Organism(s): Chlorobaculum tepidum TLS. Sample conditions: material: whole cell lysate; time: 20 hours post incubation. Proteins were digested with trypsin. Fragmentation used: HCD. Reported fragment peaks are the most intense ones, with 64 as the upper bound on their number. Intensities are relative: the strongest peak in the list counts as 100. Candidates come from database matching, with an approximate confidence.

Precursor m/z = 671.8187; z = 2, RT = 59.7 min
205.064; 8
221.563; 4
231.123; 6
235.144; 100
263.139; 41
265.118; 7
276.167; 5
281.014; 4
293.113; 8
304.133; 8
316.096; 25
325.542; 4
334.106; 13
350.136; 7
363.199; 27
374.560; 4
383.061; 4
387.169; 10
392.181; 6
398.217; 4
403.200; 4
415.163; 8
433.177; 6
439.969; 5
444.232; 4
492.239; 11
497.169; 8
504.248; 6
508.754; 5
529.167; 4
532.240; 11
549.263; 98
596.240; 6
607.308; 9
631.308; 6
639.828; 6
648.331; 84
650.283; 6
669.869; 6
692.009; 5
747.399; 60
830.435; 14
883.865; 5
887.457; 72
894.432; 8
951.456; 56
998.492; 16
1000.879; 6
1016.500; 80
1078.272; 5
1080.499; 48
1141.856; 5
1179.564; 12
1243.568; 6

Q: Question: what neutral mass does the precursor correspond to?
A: Applying (m/z − 1.00728) × 2 yields 1341.623 Da.

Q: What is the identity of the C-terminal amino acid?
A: Arginine [R].

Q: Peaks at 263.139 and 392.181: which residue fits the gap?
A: The observed gap, 129.042, agrees with the residue mass of glutamate (E), 129.043.

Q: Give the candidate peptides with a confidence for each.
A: VYEGM[+15.9949]VVGESTR
Estimated probability: 99%

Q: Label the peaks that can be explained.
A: 205.06 -> internal-GM[+15.9949], 235.14 -> a2, 263.14 -> b2, 265.12 -> internal-YE-CO, 276.17 -> y2, 293.11 -> internal-YE, 304.13 -> internal-GM[+15.9949]V, 316.10 -> internal-EGM[+15.9949]-H2O, 334.11 -> internal-EGM[+15.9949], 350.14 -> internal-YEG, 363.20 -> y3, 392.18 -> b3, 403.20 -> internal-GM[+15.9949]VV, 433.18 -> internal-EGM[+15.9949]V, 492.24 -> y4, 497.17 -> internal-YEGM[+15.9949], 532.24 -> y5-NH3, 549.26 -> y5, 596.24 -> b5, 631.31 -> y6-NH3, 648.33 -> y6, 747.40 -> y7, 830.44 -> y8-CH4SO, 887.46 -> y9-CH4SO, 894.43 -> y8, 951.46 -> y9, 1016.50 -> y10-CH4SO, 1080.50 -> y10, 1179.56 -> y11-CH4SO, 1243.57 -> y11

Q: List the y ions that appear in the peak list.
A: y2, y3, y4, y5, y6, y7, y8, y9, y10 and y11.

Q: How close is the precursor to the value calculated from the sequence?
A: The theoretical m/z is 671.8190, which gives an error of -0.5 ppm.

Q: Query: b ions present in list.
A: b2, b3 and b5.

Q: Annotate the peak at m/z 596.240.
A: mz=596.240; ion=b5; description=the first 5 residues (VYEGM), charge 1+